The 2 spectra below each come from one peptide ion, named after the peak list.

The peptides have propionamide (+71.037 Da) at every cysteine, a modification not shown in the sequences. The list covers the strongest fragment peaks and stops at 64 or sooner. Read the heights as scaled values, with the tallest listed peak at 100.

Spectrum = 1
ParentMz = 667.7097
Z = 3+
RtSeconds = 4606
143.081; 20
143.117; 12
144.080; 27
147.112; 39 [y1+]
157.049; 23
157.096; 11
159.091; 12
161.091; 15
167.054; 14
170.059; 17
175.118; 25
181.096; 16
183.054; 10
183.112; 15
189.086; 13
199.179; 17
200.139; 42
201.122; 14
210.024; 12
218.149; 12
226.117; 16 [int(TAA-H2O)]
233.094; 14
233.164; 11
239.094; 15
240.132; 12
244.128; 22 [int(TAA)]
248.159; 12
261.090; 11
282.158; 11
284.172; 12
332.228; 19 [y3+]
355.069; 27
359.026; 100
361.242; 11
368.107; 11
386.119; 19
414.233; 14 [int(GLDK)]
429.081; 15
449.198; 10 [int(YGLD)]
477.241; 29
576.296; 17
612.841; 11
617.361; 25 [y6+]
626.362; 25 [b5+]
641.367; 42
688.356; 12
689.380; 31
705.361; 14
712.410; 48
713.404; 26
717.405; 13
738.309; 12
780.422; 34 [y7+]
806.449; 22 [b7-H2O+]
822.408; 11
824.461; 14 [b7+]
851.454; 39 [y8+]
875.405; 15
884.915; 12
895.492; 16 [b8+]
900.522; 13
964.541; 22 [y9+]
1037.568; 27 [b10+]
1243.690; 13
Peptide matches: {"RIINEPTAAALAYGLDKGK": "almost certain"}
Chemical formula: C89H149N25O27 | Theoretical neutral mass: 2000.1055 Da | Backbone bonds with an ion: 9 of 18

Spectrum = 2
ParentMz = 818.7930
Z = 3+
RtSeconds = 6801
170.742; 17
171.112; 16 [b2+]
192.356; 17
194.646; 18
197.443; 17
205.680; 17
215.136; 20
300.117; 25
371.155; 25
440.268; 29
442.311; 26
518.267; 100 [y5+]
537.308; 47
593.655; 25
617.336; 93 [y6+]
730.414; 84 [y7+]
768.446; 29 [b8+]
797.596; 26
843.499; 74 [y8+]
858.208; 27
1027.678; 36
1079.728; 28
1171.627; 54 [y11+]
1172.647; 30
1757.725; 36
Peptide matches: {"VALKDAGLSVTDINDVILVGGQTR": "highly likely"}
Chemical formula: C106H184N30O36 | Theoretical neutral mass: 2453.3490 Da | Backbone bonds with an ion: 7 of 23

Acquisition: The proteins underwent trypsin digestion. Analysis was carried out on Q Exactive.